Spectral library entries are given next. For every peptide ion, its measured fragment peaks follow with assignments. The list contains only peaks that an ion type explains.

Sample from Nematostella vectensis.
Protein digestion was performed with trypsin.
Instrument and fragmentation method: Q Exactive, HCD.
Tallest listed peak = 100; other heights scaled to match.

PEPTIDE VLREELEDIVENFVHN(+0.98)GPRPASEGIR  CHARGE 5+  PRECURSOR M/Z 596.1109
213.160	6	b2
229.118	23	int DI
244.094	7	int EN
245.077	6	int ED
345.224	7	y3
391.160	7	int ENF
431.222	9	y12(3+)
492.754	14	b8(2+)
513.267	7	y14(3+)
513.599	8	y14(3+) iso1
520.286	100	y10(2+)
551.281	21	y15(3+)
577.799	46	y11(2+)
594.296	27	y16(3+)
646.329	57	y12(2+)
695.861	33	y13(2+)
703.352	10	y19(3+)
729.387	6	y7
740.434	34	b6
769.397	23	y14(2+)
826.417	30	y15(2+)
869.472	17	b7
881.935	6	y16-18(2+)
882.431	8	y16-17(2+)
890.937	21	y16(2+)
940.478	9	y17(2+)
966.489	6	b8-18
984.498	75	b8
1039.559	9	y10
1097.588	11	b9
Match probability: 99%

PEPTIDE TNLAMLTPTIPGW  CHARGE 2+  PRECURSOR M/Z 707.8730
104.053	4	M immonium
127.087	5	int PG-28
155.081	23	int PG
159.092	16	W immonium
181.097	4	int TP-18
199.108	3	int TP
205.097	15	y1
216.098	9	b2
228.134	4	int NL
262.118	20	y2
299.171	4	int NLA
316.166	2	int LAM
329.182	7	b3
359.171	100	y3
383.194	3	b4-17
400.220	5	b4
413.238	3	int LTPT
472.256	3	y4
513.249	3	b5-18
514.227	3	b5-17
531.260	3	b5
626.332	3	b6-18
627.314	4	b6-17
644.342	5	b6
670.360	5	y6
728.372	3	b7-17
745.390	5	b7
771.397	4	y7
Match probability: 99%